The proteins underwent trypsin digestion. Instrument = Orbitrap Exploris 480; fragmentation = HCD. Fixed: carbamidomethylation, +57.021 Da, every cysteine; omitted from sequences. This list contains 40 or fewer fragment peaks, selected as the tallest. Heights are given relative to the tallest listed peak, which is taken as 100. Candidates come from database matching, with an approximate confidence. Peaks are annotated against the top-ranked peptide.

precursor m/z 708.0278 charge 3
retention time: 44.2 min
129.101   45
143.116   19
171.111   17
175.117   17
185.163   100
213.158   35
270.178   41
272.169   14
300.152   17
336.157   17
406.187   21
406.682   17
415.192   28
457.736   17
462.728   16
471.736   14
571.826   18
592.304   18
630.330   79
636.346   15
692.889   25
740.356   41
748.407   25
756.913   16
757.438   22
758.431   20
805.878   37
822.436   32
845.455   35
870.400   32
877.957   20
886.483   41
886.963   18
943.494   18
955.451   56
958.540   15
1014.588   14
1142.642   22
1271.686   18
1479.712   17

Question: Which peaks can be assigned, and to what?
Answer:
  143.116 GL-CO internal
  171.111 GL internal
  175.117 y1
  185.163 a2
  213.158 b2
  270.178 b3
  272.169 y2
  300.152 GLE internal
  630.330 y5
  740.356 y13++
  758.431 y6
  805.878 y14++
  845.455 y7
  870.400 y15++
  955.451 y17++
  958.540 y8
  1479.712 y13

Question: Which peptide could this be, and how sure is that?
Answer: IVGLEMGADDYLSKPFNPR - 0.99

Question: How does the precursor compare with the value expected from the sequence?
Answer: The calculated m/z comes out at 708.0261, for an error of +2.4 ppm.

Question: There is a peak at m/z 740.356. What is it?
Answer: The peak at m/z 740.356 belongs to y13++, i.e. the last 13 residues (GADDYLSKPFNPR), charge 2+.

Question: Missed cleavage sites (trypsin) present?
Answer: None were missed.

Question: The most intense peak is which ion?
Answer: The ion a2 accounts for m/z 185.163: the first 2 residues (IV), charge 1+, minus CO.